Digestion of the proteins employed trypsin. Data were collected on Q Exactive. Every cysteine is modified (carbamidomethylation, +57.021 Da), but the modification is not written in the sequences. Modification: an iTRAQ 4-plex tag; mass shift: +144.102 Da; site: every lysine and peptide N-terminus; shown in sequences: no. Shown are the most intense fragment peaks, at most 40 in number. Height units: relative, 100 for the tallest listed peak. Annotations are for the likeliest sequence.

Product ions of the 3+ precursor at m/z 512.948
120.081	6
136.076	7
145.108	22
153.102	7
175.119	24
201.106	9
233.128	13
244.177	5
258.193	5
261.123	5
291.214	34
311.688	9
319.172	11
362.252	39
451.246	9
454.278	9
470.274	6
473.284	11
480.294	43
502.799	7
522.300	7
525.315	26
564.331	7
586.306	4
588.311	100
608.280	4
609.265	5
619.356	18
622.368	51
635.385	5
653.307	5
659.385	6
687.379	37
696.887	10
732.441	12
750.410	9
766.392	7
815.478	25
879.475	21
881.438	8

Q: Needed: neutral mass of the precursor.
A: Neutral mass: 1535.822 Da; formula: (m/z − 1.00728) × 3.

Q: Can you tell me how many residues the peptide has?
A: A total of 12 residues.

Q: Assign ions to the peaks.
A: 136.08 [Y immonium]; 145.11 [whole tag]; 233.13 [PY-CO internal]; 244.18 [b1]; 261.12 [PY internal]; 291.21 [y1]; 311.69 [y4^2+]; 362.25 [y2]; 473.28 [b4]; 525.32 [y3]; 588.31 [b5]; 622.37 [y4]; 659.39 [a6]; 687.38 [b6]

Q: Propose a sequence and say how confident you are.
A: VTGADVPMPYAK
Confidence: 0.99

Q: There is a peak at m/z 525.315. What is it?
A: Ion: y3. m/z: 525.315. Corresponds to the last 3 residues (YAK), charge 1+.

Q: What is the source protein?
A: Pyruvate dehydrogenase E1 component subunit beta, mitochondrial (Pdhb, Q9D051), residues 325 to 336.

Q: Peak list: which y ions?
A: y1, y2, y3 and y4.

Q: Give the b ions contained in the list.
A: b1, b4, b5 and b6.